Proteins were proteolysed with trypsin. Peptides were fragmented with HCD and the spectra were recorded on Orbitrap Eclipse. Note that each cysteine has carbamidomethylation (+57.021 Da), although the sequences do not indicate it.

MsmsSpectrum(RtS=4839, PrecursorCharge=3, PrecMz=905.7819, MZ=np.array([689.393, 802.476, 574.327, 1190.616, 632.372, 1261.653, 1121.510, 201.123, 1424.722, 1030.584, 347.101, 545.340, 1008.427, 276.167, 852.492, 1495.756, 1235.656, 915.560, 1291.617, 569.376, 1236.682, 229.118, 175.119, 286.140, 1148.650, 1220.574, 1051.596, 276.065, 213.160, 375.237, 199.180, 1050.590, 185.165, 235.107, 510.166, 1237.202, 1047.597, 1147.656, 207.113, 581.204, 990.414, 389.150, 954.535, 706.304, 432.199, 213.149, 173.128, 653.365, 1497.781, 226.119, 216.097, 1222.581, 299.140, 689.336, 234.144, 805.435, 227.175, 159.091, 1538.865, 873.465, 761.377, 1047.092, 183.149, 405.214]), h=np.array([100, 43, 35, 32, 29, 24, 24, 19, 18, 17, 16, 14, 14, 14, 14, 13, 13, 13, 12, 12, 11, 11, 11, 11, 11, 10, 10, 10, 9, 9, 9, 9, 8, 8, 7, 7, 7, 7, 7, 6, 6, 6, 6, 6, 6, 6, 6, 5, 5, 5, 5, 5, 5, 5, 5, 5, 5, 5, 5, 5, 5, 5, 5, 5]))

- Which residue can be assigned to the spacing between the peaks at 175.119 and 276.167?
  The gap amounts to 101.048; the matching residue is threonine (T) at residue mass 101.048.

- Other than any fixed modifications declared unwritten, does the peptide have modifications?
  No.

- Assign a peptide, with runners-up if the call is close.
  DIGFSGESSQIVAYACDLLGSGLVTR - very high, 99%

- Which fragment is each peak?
  m/z 175.119: y1
m/z 276.167: y2
m/z 375.237: y3
m/z 545.340: y5
m/z 632.372: y6
m/z 689.393: y7
m/z 802.476: y8
m/z 915.560: y9
m/z 1030.584: y10
m/z 1190.616: y11
m/z 1261.653: y12
m/z 1424.722: y13
m/z 1495.756: y14
m/z 229.118: b2
m/z 286.140: b3
m/z 706.304: b7
m/z 1008.427: b10
m/z 1121.510: b11
m/z 1220.574: b12
m/z 1291.617: b13
m/z 990.414: b10-18
m/z 201.123: a2
m/z 185.165: int. IV-28
m/z 199.180: int. LL-28
m/z 207.113: int. FS-28
m/z 213.160: int. IV
m/z 216.097: int. SQ
m/z 227.175: int. LL
m/z 235.107: int. FS
m/z 276.065: int. CD
m/z 347.101: int. ACD
m/z 389.150: int. CDL
m/z 405.214: int. IGFS
m/z 510.166: int. YACD

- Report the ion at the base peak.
  The signal at m/z 689.393 is annotated y7: the last 7 residues (GSGLVTR), charge 1+.

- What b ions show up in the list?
  b2, b3, b7, b10, b11, b12 and b13.